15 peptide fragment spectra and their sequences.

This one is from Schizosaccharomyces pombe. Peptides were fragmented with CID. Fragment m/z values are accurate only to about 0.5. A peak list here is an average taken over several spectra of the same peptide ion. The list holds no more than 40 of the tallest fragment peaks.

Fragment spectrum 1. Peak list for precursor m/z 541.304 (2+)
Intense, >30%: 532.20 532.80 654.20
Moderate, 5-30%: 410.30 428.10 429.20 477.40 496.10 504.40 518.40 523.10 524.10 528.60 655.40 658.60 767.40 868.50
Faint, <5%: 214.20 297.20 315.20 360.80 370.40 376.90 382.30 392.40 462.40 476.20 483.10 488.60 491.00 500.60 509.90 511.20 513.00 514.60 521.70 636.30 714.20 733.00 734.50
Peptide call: VNTLPQPQGK
Assignment confidence: fairly confident
Chemical formula: C47H80N14O15
Peak assignments:
- 429.20: y4
- 654.20: y6
- 767.40: y7
- 868.50: y8
- 214.20: b2
- 428.10: b4
- 297.20: b3-H2O
- 410.30: b4-H2O
- 532.20: precursor-H2O++

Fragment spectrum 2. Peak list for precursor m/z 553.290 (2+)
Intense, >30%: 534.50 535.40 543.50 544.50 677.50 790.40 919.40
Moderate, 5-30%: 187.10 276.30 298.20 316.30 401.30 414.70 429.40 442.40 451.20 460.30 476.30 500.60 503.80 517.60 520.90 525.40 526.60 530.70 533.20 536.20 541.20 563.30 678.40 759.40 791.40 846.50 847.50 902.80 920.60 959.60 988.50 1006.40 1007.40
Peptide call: VSEINSSLEK
Assignment confidence: confident
Chemical formula: C46H80N12O19
Peak assignments:
- 276.30: y2
- 476.30: y4
- 563.30: y5
- 677.50: y6
- 790.40: y7
- 919.40: y8
- 460.30: y8++
- 1006.40: y9
- 503.80: y9++
- 187.10: b2
- 316.30: b3
- 429.40: b4
- 543.50: b5
- 959.60: b9
- 988.50: y9-H2O
- 298.20: b3-H2O
- 525.40: b5-H2O
- 401.30: a4
- 544.50: precursor-H2O++
- 678.40: y6 iso1
- 791.40: y7 iso1
- 920.60: y8 iso1
- 1007.40: y9 iso1

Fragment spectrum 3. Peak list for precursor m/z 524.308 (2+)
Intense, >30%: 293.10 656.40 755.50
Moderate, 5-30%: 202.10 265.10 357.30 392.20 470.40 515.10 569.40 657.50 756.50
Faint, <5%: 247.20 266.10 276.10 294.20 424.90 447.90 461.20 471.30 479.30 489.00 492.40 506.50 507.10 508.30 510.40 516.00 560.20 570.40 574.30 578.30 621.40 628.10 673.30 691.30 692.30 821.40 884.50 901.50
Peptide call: YEVSVLPLK
Assignment confidence: confident
Chemical formula: C50H82N10O14
Peak assignments:
- 357.30: y3
- 470.40: y4
- 569.40: y5
- 656.40: y6
- 755.50: y7
- 884.50: y8
- 293.10: b2
- 392.20: b3
- 479.30: b4
- 578.30: b5
- 691.30: b6
- 901.50: b8
- 461.20: b4-H2O
- 560.20: b5-H2O
- 673.30: b6-H2O
- 265.10: a2
- 515.10: precursor-H2O++
- 471.30: y4 iso1
- 570.40: y5 iso1
- 657.50: y6 iso1
- 692.30: b6 iso1
- 756.50: y7 iso1

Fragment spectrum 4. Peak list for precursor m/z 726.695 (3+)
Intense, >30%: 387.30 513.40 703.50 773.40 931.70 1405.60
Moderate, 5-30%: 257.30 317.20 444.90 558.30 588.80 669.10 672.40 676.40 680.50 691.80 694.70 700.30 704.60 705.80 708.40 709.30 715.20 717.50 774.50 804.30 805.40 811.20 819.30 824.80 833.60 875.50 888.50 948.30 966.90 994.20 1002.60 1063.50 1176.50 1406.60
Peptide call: TTLIENFEDLNDPYPVAAR
Assignment confidence: confident
Chemical formula: C97H148N24O33
Peak assignments:
- 317.20: y3
- 513.40: y5
- 257.30: y5++
- 676.40: y6
- 773.40: y7
- 387.30: y7++
- 888.50: y8
- 444.90: y8++
- 680.50: y12++
- 811.20: y14++
- 875.50: y15++
- 672.40: b6
- 819.30: b7
- 1063.50: b9
- 1176.50: b10
- 588.80: b10++
- 1405.60: b12
- 703.50: b12++
- 833.60: b14++
- 931.70: b16++
- 966.90: b17++
- 558.30: b5 or y10++
- 1002.60: y9 or b18++
- 774.50: y7 iso1
- 1406.60: b12 iso1

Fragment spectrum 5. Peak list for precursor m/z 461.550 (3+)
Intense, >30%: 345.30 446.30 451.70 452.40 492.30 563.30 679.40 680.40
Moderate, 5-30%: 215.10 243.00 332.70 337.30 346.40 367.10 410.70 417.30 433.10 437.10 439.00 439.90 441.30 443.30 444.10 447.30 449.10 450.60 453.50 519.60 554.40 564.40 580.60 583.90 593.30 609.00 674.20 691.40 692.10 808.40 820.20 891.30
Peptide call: TDSEC(+57.02)VQAFGLR
Assignment confidence: confident
Chemical formula: C57H91N17O21S
Peak assignments:
- 345.30: y3
- 492.30: y4
- 563.30: y5
- 691.40: y6
- 583.90: y10++
- 433.10: b4
- 593.30: b5
- 692.10: b6
- 820.20: b7
- 410.70: b7++
- 891.30: b8
- 446.30: b8++
- 519.60: b9++
- 564.40: y5 iso1

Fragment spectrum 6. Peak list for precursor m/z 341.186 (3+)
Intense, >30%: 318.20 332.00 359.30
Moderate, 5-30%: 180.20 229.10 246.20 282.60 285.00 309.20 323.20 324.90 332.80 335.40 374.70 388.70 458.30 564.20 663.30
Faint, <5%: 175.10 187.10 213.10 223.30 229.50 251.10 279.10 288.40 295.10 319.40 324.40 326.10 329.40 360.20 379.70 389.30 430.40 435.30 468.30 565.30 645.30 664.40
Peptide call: YRDEVIAR
Assignment confidence: confident
Chemical formula: C44H72N14O14
Peak assignments:
- 175.10: y1
- 246.20: y2
- 359.30: y3
- 180.20: y3++
- 458.30: y4
- 435.30: b3
- 564.20: b4
- 282.60: b4++
- 663.30: b5
- 332.00: b5++
- 388.70: b6++
- 229.10: y2-NH3
- 645.30: b5-H2O
- 323.20: b5-H2O++
- 335.40: precursor-H2O+++
- 360.20: y3 iso1
- 565.30: b4 iso1
- 664.40: b5 iso1

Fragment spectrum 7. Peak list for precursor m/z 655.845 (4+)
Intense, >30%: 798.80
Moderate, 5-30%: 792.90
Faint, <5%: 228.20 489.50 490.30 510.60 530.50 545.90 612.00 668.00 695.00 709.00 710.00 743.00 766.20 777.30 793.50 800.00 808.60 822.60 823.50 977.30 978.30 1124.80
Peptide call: VKPAVHQM(+15.99)ELHPFLPQTEFVEK
Assignment confidence: fairly confident
Chemical formula: C121H186N30O33S
Peak assignments:
- 489.50: y8++
- 792.90: y13++
- 798.80: y20+++
- 228.20: b2
- 822.60: b14++

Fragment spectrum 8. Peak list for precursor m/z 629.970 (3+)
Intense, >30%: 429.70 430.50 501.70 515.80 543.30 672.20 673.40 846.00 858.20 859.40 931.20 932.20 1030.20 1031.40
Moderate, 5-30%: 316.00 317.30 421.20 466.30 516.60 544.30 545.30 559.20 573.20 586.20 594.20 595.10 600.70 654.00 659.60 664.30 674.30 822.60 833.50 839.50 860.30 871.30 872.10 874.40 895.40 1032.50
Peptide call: VVDMHEYGVWEPEAVK
Assignment confidence: confident
Chemical formula: C86H126N20O26S
Peak assignments:
- 317.30: y3
- 543.30: y5
- 672.20: y6
- 858.20: y7
- 429.70: y7++
- 654.00: y11++
- 895.40: y15++
- 874.40: b7
- 931.20: b8
- 466.30: b8++
- 1030.20: b9
- 515.80: b9++
- 673.40: b11++
- 871.30: b15++
- 664.30: b11-H2O++
- 544.30: y5 iso1

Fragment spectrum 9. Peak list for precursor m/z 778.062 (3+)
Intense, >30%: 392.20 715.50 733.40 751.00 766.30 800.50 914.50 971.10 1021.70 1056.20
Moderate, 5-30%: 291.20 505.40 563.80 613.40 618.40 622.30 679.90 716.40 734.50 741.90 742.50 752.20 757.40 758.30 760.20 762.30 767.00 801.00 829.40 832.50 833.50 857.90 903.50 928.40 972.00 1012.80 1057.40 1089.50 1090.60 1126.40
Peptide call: TPVGAC(+57.02)ATAVESVDAAVDLITSGK
Assignment confidence: confident
Chemical formula: C98H166N26O37S
Peak assignments:
- 291.20: y3
- 392.20: y4
- 505.40: y5
- 618.40: y6
- 733.40: y7
- 832.50: y8
- 903.50: y9
- 1089.50: y11
- 758.30: b8
- 829.40: b9
- 928.40: b10
- 622.30: b13++
- 679.90: b14++
- 715.50: b15++
- 751.00: b16++
- 800.50: b17++
- 857.90: b18++
- 914.50: b19++
- 971.10: b20++
- 1021.70: b21++
- 563.80: b12-H2O++
- 613.40: b13-H2O++
- 741.90: b16-H2O++
- 1056.20: b22-H2O++
- 734.50: y7 iso1
- 833.50: y8 iso1
- 1090.60: y11 iso1

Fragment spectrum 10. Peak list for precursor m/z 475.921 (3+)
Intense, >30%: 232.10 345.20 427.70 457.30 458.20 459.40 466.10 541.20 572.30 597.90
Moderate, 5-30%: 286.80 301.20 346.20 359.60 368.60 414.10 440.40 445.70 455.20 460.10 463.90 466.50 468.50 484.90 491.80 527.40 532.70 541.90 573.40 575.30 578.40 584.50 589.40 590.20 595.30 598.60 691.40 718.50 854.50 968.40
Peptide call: VHPDELYNLLGR
Assignment confidence: confident
Chemical formula: C64H100N18O19
Peak assignments:
- 232.10: y2
- 345.20: y3
- 458.20: y4
- 572.30: y5
- 286.80: y5++
- 368.60: y6++
- 595.30: y10++
- 691.40: b6
- 854.50: b7
- 427.70: b7++
- 968.40: b8
- 484.90: b8++
- 541.20: b9++
- 597.90: b10++
- 532.70: b9-NH3++ or b9-H2O++
- 573.40: y5 iso1

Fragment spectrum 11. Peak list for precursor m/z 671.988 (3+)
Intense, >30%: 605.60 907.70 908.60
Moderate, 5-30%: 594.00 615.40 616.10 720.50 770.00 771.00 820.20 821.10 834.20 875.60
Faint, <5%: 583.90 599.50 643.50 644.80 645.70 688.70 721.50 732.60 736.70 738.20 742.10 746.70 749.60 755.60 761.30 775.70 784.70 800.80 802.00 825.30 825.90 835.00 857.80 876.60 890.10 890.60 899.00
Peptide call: TVFQVM(+15.99)NLFNYDQNHK
Assignment confidence: fairly confident
Chemical formula: C90H132N24O27S
Peak assignments:
- 720.50: y11++
- 770.00: y12++
- 834.20: y13++
- 907.70: y14++
- 605.60: y14+++ or b10++

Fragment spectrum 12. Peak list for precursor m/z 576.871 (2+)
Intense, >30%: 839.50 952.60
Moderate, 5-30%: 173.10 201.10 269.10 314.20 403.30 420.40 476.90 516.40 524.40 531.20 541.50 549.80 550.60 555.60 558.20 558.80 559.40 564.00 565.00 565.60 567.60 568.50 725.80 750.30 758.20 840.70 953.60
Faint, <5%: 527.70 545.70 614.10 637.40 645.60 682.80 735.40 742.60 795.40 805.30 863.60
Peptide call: TVIPLLILDR
Assignment confidence: confident
Chemical formula: C54H97N13O14
Peak assignments:
- 403.30: y3
- 516.40: y4
- 742.60: y6
- 839.50: y7
- 420.40: y7++
- 952.60: y8
- 476.90: y8++
- 201.10: b2
- 314.20: b3
- 524.40: b5
- 637.40: b6
- 863.60: b8
- 173.10: a2
- 567.60: precursor-H2O++
- 953.60: y8 iso1

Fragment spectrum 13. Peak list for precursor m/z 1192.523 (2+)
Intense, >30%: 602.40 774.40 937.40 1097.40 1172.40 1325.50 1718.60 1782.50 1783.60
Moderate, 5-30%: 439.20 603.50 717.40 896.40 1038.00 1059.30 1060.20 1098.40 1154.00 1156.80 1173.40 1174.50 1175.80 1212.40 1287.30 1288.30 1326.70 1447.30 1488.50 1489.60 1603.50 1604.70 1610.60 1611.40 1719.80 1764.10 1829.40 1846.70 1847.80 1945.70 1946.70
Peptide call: YFQVQDDYLDC(+57.02)YGDPTVTGK
Assignment confidence: confident
Chemical formula: C106H150N24O37S
Peak assignments:
- 602.40: y6
- 717.40: y7
- 774.40: y8
- 937.40: y9
- 1097.40: y10
- 1212.40: y11
- 1325.50: y12
- 1488.50: y13
- 1603.50: y14
- 1718.60: y15
- 1846.70: y16
- 1945.70: y17
- 439.20: b3
- 896.40: b7
- 1059.30: b8
- 1172.40: b9
- 1287.30: b10
- 1447.30: b11
- 1610.60: b12
- 1782.50: b14
- 603.50: y6 iso1
- 1060.20: b8 iso1
- 1098.40: y10 iso1
- 1173.40: b9 iso1
- 1288.30: b10 iso1
- 1326.70: y12 iso1
- 1489.60: y13 iso1
- 1604.70: y14 iso1
- 1611.40: b12 iso1
- 1783.60: b14 iso1
- 1847.80: y16 iso1
- 1946.70: y17 iso1

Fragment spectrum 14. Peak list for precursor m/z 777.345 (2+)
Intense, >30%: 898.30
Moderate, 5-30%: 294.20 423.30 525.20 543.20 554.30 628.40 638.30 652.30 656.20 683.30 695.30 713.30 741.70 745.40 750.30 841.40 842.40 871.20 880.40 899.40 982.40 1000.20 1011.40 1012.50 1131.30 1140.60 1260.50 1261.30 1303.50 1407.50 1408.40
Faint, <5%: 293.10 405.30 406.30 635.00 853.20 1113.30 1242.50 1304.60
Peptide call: SYYELGASEMEFK
Assignment confidence: confident
Chemical formula: C70H100N14O24S
Peak assignments:
- 294.20: y2
- 423.30: y3
- 554.30: y4
- 683.30: y5
- 841.40: y7
- 898.30: y8
- 1011.40: y9
- 1140.60: y10
- 1303.50: y11
- 652.30: y11++
- 543.20: b4
- 656.20: b5
- 713.30: b6
- 871.20: b8
- 1000.20: b9
- 1131.30: b10
- 1260.50: b11
- 1407.50: b12
- 405.30: y3-H2O
- 406.30: y3-NH3
- 880.40: y8-H2O
- 525.20: b4-H2O
- 638.30: b5-H2O
- 695.30: b6-H2O
- 853.20: b8-H2O
- 982.40: b9-H2O
- 1113.30: b10-H2O
- 1242.50: b11-H2O
- 628.40: a5
- 842.40: y7 iso1
- 899.40: y8 iso1
- 1012.50: y9 iso1
- 1261.30: b11 iso1
- 1304.60: y11 iso1
- 1408.40: b12 iso1

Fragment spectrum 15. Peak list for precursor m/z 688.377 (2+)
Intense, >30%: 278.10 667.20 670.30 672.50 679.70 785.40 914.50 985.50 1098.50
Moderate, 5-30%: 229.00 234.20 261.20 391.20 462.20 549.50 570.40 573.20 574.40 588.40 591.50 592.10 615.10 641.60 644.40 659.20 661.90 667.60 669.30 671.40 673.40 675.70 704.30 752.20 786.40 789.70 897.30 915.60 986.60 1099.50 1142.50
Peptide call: YNLAEIPLLDSK
Assignment confidence: confident
Chemical formula: C63H102N14O20
Peak assignments:
- 234.20: y2
- 672.50: y6
- 785.40: y7
- 914.50: y8
- 985.50: y9
- 1098.50: y10
- 278.10: b2
- 391.20: b3
- 704.30: b6
- 1142.50: b10
- 261.20: b2-NH3
- 573.20: b5-H2O
- 462.20: y4 or b4
- 679.70: precursor-H2O++
- 673.40: y6 iso1
- 786.40: y7 iso1
- 915.60: y8 iso1
- 986.60: y9 iso1
- 1099.50: y10 iso1